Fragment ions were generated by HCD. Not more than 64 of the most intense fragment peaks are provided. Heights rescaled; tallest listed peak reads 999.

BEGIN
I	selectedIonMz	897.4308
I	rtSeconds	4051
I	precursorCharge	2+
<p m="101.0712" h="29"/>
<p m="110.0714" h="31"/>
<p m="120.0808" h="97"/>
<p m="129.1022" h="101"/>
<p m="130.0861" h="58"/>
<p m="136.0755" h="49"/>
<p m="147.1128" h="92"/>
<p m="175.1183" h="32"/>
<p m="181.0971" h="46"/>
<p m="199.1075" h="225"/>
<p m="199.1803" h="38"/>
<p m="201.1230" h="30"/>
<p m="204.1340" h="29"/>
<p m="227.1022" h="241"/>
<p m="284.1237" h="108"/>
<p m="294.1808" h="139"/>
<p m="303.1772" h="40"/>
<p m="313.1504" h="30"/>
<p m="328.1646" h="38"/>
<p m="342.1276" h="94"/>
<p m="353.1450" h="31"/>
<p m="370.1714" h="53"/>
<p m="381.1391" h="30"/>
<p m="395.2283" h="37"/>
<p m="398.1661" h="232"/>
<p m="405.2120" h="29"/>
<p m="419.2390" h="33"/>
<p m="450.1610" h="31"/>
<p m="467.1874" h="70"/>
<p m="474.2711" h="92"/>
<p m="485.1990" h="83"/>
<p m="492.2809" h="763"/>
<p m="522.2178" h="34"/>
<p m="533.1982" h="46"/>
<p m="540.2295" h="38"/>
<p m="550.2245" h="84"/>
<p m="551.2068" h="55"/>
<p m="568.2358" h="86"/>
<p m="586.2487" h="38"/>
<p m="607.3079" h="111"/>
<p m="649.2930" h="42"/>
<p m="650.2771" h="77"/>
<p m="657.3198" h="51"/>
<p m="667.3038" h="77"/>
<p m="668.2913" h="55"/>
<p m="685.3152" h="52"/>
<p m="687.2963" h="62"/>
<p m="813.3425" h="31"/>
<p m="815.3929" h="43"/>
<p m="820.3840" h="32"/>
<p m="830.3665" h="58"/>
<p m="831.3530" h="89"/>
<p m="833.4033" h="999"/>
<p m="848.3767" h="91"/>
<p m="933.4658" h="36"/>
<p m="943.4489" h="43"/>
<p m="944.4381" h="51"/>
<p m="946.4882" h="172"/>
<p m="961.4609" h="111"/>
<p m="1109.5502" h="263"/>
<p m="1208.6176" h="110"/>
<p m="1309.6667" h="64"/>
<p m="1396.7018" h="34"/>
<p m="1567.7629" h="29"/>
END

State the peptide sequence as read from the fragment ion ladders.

The precursor is at m/z 897.4308, its charge is 2+, and its neutral mass is 1792.847 Da.

We read the y series from the C-terminus, starting from water plus a proton (19.018):
y1 147.1128: +128.0950 = K
y2 294.1808: +147.0680 = F
y3 395.2283: +101.0475 = T
y4 492.2809: +97.0526 = P
y5 607.3079: +115.0270 = D
y7 833.4033: +226.0954 = a gap that may be E + P (this step gives no order)
y8 946.4882: +113.0849 = L/I
y9 1109.5502: +163.0620 = Y
y10 1208.6176: +99.0674 = V
y11 1309.6667: +101.0491 = T
y12 1396.7018: +87.0351 = S
y14 1567.7629: +171.0611 = a gap that may be G + N (this step gives no order)
Taking the last y ion from MH+ leaves 226.09 = a gap that may be E + P (this step gives no order)

Starting from a proton (1.007), the b series reads from the N-terminus:
b2 227.1022: +226.0949 = a gap that may be E + P (this step gives no order)
b3 284.1237: +57.0215 = G
b4 398.1661: +114.0424 = N
b5 485.1990: +87.0329 = S
b6 586.2487: +101.0497 = T
b7 685.3152: +99.0665 = V
b8 848.3767: +163.0615 = Y
b9 961.4609: +113.0842 = L/I

What the steps support is [226.0949 Da]GNSTVYL[226.0954 Da]DPTFK; they leave the rest open. L is written for L/I.

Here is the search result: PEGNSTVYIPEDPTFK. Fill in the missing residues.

226.0949 Da is PE, whose residues add up to 226.095.
226.0954 Da is PE, whose residues add up to 226.095.
Whole peptide: calculated 1792.852 Da, measured 1792.847.

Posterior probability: 99%
Fragment assignments: 147.1128 [y1] | 294.1808 [y2] | 395.2283 [y3] | 492.2809 [y4] | 607.3079 [y5] | 833.4033 [y7] | 946.4882 [y8] | 1109.5502 [y9] | 1208.6176 [y10] | 1309.6667 [y11] | 1396.7018 [y12] | 1567.7629 [y14] | 227.1022 [b2] | 284.1237 [b3] | 398.1661 [b4] | 485.1990 [b5] | 586.2487 [b6] | 685.3152 [b7] | 848.3767 [b8] | 961.4609 [b9] | 129.1022 [y1-H2O] | 130.0861 [y1-NH3] | 474.2711 [y4-H2O] | 815.3929 [y7-H2O] | 381.1391 [b4-NH3] | 467.1874 [b5-H2O] | 568.2358 [b6-H2O] | 667.3038 [b7-H2O] | 668.2913 [b7-NH3] | 830.3665 [b8-H2O] | 831.3530 [b8-NH3] | 943.4489 [b9-H2O] | 944.4381 [b9-NH3] | 199.1075 [a2] | 370.1714 [a4] | 657.3198 [a7] | 820.3840 [a8] | 933.4658 [a9] | 201.1230 [int. TV] | 342.1276 [int. PED] | 540.2295 [int. PEDPT] | 687.2963 [int. PEDPTF] | 120.0808 [imm(F)] | 136.0755 [imm(Y)]